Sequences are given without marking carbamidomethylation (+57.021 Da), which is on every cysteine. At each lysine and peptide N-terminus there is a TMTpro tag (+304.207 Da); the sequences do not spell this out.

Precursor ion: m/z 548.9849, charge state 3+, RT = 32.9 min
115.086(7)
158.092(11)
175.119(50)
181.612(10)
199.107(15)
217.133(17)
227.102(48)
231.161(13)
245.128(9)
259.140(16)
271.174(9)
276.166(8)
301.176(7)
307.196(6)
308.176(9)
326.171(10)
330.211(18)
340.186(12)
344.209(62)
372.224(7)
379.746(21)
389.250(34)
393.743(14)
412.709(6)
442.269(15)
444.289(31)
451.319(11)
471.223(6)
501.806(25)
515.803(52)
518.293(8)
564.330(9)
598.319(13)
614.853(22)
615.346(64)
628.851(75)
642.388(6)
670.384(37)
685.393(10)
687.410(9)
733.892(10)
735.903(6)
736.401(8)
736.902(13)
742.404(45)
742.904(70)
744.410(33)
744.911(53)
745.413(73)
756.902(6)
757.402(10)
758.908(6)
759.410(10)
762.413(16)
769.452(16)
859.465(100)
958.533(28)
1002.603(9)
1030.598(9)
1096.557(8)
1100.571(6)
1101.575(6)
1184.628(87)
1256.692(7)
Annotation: y1-NH3+ 158.092, y1+ 175.119, PE-CO internal 199.107, PF-CO internal 217.133, PE internal 227.102, b1++ 231.161, PF internal 245.128, y2-NH3+ 259.140, b2-NH3++ 271.174, y2+ 276.166, y5++ 308.176, PEV internal 326.171, PEI internal 340.186, b3++ 344.209, y3-NH3+ 372.224, y3+ 389.250, b4++ 393.743, b5++ 442.269, PFPE internal 471.223, b6++ 515.803, y4+ 518.293, b7++ 564.330, y5-NH3+ 598.319, y5+ 615.346, b8++ 628.851, b3-NH3+ 670.384, b9++ 685.393, b3+ 687.410, y6-H2O+ 744.410, y6+ 762.413, b4-NH3+ 769.452, y7+ 859.465, y8+ 958.533, a6+ 1002.603, b6+ 1030.598, y10+ 1184.628, b8+ 1256.692
Rank 1: RPEVPFPEITR
P(correct): 99%
Also possible: n/a
Formula: C69[13C]7H122N18[15N]2O20 | Monoisotopic mass: 1643.9320 Da | Precursor error: +0.5 ppm | Protein match: High mobility group protein 20A (HMG20A, Q9NP66) | Taxon: Homo sapiens | Observed mass: 1643.933 Da

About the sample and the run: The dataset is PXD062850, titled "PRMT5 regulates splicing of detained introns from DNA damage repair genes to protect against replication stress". The sample analysed here came from Homo sapiens. Urea lysis, reduction and alkylation, chloroform-methanol precipitation, LysC/trypsin digestion, TMT labelling, basic pH reversed-phase fractionation (96 concatenated to 24, 12 analysed), LC-MS/MS on Orbitrap Eclipse. Experimental condition: material: Merkel cell carcinoma cells. Protein digestion was performed with trypsin. Fragmentation by HCD; spectra measured on Orbitrap Eclipse.